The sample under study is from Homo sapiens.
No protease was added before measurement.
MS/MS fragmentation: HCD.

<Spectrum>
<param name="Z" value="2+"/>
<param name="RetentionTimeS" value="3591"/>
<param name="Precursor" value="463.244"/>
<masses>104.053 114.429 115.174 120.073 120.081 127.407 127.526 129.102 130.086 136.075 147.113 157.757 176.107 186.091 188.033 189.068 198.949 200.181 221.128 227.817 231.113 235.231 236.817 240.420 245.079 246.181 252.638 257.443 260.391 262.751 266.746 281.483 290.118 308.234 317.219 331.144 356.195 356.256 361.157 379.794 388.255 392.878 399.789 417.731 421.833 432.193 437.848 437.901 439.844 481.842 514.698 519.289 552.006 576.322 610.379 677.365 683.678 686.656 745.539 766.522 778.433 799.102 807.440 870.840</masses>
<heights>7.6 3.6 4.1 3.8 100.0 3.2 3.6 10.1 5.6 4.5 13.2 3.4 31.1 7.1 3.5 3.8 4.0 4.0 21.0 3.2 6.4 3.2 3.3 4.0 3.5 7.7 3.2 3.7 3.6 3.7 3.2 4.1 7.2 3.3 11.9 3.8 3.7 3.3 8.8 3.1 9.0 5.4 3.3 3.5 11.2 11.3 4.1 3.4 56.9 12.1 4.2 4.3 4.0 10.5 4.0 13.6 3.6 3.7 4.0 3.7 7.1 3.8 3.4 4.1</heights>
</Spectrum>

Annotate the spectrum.
| m/z | ion |
|---|---|
| 147.113 | y1 |
| 246.181 | y2 |
| 317.219 | y3 |
| 388.255 | y4 |
| 576.322 | y6 |
| 677.365 | y7 |
| 129.102 | y1-H2O |
| 130.086 | y1-NH3 |
| 231.113 | b2-H2O |
| 221.128 | a2 |
| 290.118 | TGM internal |
| 331.144 | GMAA internal |
| 361.157 | TGMA internal |
| 104.053 | imm. M |
| 120.081 | imm. F |

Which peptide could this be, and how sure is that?
FTTGMAAVK, probability 0.99